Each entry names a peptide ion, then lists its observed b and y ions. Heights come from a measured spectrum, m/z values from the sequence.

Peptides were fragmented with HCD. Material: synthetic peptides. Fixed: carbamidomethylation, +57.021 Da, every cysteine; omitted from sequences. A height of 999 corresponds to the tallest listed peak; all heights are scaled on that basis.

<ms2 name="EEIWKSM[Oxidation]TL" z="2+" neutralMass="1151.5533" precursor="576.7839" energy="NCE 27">
<mz_values>781.391 259.092 595.312 894.475 233.150 447.741 132.102 372.177 467.217 920.418 391.199 558.256 1021.466 298.160 380.185 511.237 1023.518 773.383</mz_values>
<intensity_values>999 569 529 450 230 210 120 110 70 50 40 40 40 20 20 20 20 10</intensity_values>
<assignment>"y6" "b2" "y5" "y7" "y2" "y7^2" "y1" "b3" "y4" "b7" "y6^2" "b4" "b8" "y5^2" "y3" "b8^2" "y8" "b6"</assignment>
</ms2>

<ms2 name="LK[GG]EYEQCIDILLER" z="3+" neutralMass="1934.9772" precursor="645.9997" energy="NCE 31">
<mz_values>758.441 530.330 643.414 417.246 871.525 777.378 453.222 905.436 1031.555 533.237 175.119 304.162 648.335 1065.467 356.229 485.272 389.193 647.293 1293.578 516.281 589.779</mz_values>
<intensity_values>999 460 320 280 280 180 140 140 140 120 110 100 100 100 90 90 70 50 40 20 10</intensity_values>
<assignment>"y6" "y4" "y5" "y3" "y7" "b5" "b6^2" "b6" "y8" "b7^2" "y1" "y2" "b4" "b7" "b2" "b3" "b5^2" "b9^2" "b9" "y8^2" "b8^2"</assignment>
</ms2>

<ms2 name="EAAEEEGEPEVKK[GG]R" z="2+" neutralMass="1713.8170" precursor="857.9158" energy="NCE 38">
<mz_values>870.516 1056.580 201.087 1314.665 1185.622 644.420 175.119 272.124 999.558 545.352 773.463</mz_values>
<intensity_values>999 410 310 200 190 130 110 100 90 80 40</intensity_values>
<assignment>"y6" "y8" "b2" "y10" "y9" "y4" "y1" "b3" "y7" "y3" "y5"</assignment>
</ms2>